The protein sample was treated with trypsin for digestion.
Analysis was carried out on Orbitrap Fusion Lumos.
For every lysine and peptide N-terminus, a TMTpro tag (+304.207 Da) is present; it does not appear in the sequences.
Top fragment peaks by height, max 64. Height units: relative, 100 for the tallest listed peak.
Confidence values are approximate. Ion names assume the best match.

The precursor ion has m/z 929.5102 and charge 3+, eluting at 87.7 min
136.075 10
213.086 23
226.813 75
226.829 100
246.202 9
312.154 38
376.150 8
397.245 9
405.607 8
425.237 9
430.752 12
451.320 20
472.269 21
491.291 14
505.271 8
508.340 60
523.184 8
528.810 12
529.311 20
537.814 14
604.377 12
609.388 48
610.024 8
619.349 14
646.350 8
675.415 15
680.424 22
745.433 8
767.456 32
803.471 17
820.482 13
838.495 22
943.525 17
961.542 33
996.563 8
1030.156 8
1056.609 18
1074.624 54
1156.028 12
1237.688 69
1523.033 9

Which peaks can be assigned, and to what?
y1 +K 451.320, y2 +G 508.340, y3 +T 609.388, y4 +A 680.424, y5 +S 767.456, y6 +A 838.495, y8 +SA 996.563, b1 +W 491.291, b2 +L 604.377, b3 +A 675.415, b4 +Q 803.471, b6 +GT 961.542, b7 +I 1074.624, b8 +Y 1237.688, y6-18 820.482, b6-18 943.525, b7-18 1056.609, int. PD 213.086, int. PDV 312.154, int. YPD 376.150, int. PDVI 425.237, imm Y 136.075

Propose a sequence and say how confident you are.
WLAQGTIYPDVIESAASATGK
Estimated confidence: 0.99

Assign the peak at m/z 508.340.
The signal at m/z 508.340 corresponds to y2, namely the last 2 residues (GK), charge 1+.

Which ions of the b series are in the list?
b1, b2, b3, b4, b6, b7 and b8.

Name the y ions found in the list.
y1, y2, y3, y4, y5, y6 and y8.